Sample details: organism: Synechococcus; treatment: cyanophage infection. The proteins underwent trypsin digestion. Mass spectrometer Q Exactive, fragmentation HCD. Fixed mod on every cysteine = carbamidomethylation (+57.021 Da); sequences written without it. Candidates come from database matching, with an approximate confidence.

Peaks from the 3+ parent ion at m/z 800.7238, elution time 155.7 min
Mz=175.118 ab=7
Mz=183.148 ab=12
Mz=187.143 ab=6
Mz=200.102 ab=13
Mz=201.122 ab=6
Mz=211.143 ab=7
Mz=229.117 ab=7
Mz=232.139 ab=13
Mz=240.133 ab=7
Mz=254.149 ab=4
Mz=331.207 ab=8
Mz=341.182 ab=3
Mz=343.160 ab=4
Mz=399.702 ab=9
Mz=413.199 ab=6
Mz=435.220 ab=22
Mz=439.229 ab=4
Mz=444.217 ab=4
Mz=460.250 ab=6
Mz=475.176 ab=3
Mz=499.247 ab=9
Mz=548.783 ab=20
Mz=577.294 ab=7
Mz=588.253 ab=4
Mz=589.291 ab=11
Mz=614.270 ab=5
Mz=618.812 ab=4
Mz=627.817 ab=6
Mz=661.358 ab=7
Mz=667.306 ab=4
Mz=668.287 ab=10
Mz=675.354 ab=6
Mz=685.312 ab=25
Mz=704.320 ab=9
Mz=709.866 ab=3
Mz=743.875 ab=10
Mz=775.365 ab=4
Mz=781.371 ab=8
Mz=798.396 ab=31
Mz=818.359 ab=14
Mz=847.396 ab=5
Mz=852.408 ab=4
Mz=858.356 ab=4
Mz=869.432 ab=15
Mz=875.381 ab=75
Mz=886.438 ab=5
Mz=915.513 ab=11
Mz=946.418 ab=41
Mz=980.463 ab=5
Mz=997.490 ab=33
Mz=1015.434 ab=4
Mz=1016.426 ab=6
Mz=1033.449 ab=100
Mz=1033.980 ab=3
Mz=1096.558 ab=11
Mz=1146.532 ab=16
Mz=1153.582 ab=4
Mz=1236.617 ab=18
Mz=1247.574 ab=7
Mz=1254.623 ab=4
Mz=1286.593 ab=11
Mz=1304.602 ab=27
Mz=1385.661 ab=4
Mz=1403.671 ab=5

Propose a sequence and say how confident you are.
PISDSNAIAQVGTISAGNDEEVGR
Chance of being right: 99%

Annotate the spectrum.
y1 (175.118); a2 (183.148); int. AQ (200.102); int. IS (201.122); b2 (211.143); int. EV (229.117); y2 (232.139); y3 (331.207); b4 (413.199); y4 (460.250); y5 (589.291); b6 (614.270); b7-H2O (667.306); b7-NH3 (668.287); b7 (685.312); y6 (704.320); b8-NH3 (781.371); b8 (798.396); y7 (818.359); b9-NH3 (852.408); y8-NH3 (858.356); b9 (869.432); y8 (875.381); y9 (946.418); b10-NH3 (980.463); b10 (997.490); y10-H2O (1015.434); y10-NH3 (1016.426); y10 (1033.449); b11 (1096.558); y11 (1146.532); b12 (1153.582); b13-H2O (1236.617); y12 (1247.574); b13 (1254.623); y13-H2O (1286.593); y13 (1304.602); y14-H2O (1385.661); y14 (1403.671)